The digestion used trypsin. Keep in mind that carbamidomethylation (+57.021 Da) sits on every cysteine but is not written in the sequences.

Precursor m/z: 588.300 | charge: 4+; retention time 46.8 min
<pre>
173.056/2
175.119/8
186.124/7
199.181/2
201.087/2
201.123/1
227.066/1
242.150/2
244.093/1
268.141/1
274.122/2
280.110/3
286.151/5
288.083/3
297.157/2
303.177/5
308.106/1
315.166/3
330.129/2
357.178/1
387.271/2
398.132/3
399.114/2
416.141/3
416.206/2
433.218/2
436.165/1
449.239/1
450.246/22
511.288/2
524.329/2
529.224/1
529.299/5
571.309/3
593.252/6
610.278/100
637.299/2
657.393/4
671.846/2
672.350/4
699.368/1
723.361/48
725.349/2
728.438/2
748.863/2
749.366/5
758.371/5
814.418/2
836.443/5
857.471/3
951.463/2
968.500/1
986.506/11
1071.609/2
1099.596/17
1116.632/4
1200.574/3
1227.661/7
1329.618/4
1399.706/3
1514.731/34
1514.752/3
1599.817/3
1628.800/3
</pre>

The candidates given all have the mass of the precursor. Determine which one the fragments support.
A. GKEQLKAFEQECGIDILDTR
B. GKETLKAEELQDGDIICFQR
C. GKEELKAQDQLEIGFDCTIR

B
Matched b and y ion counts: 3 for A, 20 for B and 3 for C.

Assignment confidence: 0.99
Assigned peaks: 173.056 int(DG), 175.119 y1, 186.124 b2, 201.087 int(AE), 242.150 int(LQ), 244.093 int(QD), 274.122 int(IC), 280.110 int(CF-CO), 286.151 y2-NH3, 288.083 int(DGD), 297.157 b3-H2O, 303.177 y2, 308.106 int(CF), 315.166 b3, 330.129 int(AEE), 357.178 int(LQD), 416.141 int(QDGD), 433.218 y3-NH3, 436.165 int(CFQ), 450.246 y3, 511.288 b5-H2O, 529.299 b5, 593.252 y4-NH3, 610.278 y4, 657.393 b6, 671.846 b12^2+, 723.361 y5, 728.438 b7, 748.863 b14-H2O^2+, 814.418 b15^2+, 836.443 y6, 857.471 b8, 951.463 y7, 968.500 b9-H2O, 986.506 b9, 1071.609 a10, 1099.596 b10, 1227.661 b11, 1399.706 b13, 1514.731 b14